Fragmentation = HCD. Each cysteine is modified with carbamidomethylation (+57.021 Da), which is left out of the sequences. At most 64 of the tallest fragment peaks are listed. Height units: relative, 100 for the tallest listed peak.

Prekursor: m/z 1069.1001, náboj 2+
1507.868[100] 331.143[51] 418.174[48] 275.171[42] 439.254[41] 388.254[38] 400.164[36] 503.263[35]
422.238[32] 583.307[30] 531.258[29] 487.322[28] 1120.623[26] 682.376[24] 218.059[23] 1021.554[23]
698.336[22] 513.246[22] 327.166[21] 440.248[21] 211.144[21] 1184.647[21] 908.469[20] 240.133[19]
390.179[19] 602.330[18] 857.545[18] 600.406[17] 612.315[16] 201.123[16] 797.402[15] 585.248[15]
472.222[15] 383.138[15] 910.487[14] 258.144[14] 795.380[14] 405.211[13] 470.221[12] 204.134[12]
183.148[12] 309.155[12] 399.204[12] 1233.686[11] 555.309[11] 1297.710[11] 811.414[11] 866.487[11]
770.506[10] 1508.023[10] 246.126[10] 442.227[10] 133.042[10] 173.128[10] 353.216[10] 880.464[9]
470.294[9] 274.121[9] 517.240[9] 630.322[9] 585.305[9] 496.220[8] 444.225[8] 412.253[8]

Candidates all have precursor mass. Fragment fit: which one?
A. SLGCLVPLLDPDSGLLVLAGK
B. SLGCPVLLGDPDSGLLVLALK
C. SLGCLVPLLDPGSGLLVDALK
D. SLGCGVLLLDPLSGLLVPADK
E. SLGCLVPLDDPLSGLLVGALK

Answer: A
b and y ions matched: 14 for A, 3 for B, 7 for C, 3 for D and 11 for E.

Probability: 99%
Fragment annotation:
y15	1507.87
int(LGC)	331.14
b4	418.17
y3	275.17
int(PLLD)	439.25
y4	388.25
b4-18	400.16
a5	503.26
int(PDSGLL)	583.31
b5	531.26
y5	487.32
int(GC)	218.06
b5-18	513.25
int(PL)	211.14
y12	1184.65
b3-18	240.13
a4	390.18
a6	602.33
y9	857.55
y6	600.41
b6-18	612.32
b2	201.12
b3	258.14
int(PDSGL)	470.22
y2	204.13
int(PL-28)	183.15
y8	770.51
int(CL-28)	246.13
Imm-C(cam)	133.04
a2	173.13
y5-17	470.29
int(CL)	274.12
b6	630.32
int(LGCL)	444.23